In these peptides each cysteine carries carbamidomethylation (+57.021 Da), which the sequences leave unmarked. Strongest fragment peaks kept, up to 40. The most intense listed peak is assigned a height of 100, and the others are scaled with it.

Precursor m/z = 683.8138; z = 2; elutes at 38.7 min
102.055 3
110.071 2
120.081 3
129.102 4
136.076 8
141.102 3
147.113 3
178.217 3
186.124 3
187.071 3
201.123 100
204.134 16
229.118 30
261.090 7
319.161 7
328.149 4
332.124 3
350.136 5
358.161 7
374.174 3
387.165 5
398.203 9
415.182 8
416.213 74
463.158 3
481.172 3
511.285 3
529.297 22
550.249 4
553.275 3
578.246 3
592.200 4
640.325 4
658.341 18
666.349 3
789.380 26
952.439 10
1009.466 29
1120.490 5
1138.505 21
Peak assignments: y1 +K 147.113 | y2 +G 204.134 | y3 +D 319.161 | y4 +P 416.213 | y5 +L 529.297 | y6 +E 658.341 | y7 +M 789.380 | y8 +Y 952.439 | y9 +G 1009.466 | y10 +E 1138.505 | b2 +DI 229.118 | b3 +E 358.161 | b4 +G 415.182 | b5 +Y 578.246 | y1-18 129.102 | y2-18 186.124 | y4-18 398.203 | y5-18 511.285 | y6-18 640.325 | y10-18 1120.490 | a2 201.123 | a5 550.249 | int EG 187.071 | int ME 261.090 | int EGY-18 332.124 | int EGY 350.136 | int MEL 374.174 | int EGYM 481.172 | E immonium 102.055 | Y immonium 136.076
Candidate: DIEGYMELPDGK - secure
PTMs: none
Elemental formula: C59H91N13O22S
Theoretical neutral mass: 1365.6122 Da
Share of listed intensity explained: 93%
Neutral mass: 1365.613 Da
Peptide ends: one end was not made by the enzyme
Stretches of unproven order: D1-I2

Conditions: Sample conditions: run type: standard; material: synthetic tryptic peptide pool. Mass spectrometer: Orbitrap Fusion ETD. Fragmentation method: HCD. No biological sample was used; the peptides were synthesised.